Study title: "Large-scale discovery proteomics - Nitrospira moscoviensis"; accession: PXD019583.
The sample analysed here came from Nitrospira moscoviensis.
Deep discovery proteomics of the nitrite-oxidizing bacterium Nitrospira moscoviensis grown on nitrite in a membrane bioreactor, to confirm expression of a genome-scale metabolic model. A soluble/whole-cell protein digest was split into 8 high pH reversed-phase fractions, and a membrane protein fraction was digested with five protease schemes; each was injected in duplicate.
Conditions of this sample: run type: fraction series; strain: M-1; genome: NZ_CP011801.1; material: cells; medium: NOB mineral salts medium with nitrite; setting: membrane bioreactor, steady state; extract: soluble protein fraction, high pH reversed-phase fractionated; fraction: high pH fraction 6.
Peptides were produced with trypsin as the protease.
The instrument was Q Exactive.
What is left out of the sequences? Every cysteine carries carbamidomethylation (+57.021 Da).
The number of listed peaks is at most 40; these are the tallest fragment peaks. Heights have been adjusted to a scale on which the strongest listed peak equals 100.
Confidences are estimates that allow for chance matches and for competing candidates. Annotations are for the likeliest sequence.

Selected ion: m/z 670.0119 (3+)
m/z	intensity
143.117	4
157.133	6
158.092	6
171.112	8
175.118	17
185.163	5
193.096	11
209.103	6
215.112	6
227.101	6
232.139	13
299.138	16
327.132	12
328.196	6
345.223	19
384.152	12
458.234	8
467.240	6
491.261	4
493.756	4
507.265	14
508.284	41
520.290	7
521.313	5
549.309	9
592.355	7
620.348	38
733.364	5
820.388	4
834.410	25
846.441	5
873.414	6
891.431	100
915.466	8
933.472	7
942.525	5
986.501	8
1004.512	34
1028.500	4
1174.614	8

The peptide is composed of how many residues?
Residues: 18.

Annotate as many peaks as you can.
y_7 = 891.431 | y_4 = 508.284 | b_6 = 620.348 | b_10 = 1004.512 | y_6 = 834.410 | y_3 = 345.223 | y_1 = 175.118 | int YY-CO = 299.138 | y_2 = 232.139 | int GYY = 384.152 | int YY = 327.132 | b_5 = 549.309 | b_10-H2O = 986.501 | b_2 = 171.112 | b_12 = 1174.614 | b_9-H2O++ = 458.234 | b_9-H2O = 915.466 | a_6 = 592.355 | b_9 = 933.472 | y_1-NH3 = 158.092 | int HA = 209.103 | y_2-NH3 = 215.112 | b_9++ = 467.240 | y_3-NH3 = 328.196 | int PE = 227.101 | b_8 = 846.441 | a_5 = 521.313 | a_2 = 143.117 | y_4-NH3 = 491.261 | b_10-H2O++ = 493.756

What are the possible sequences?
LGLQHAPESALGYYYLGR
Assignment confidence: near certain

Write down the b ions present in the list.
b2, b5, b6, b8, b9, b10 and b12.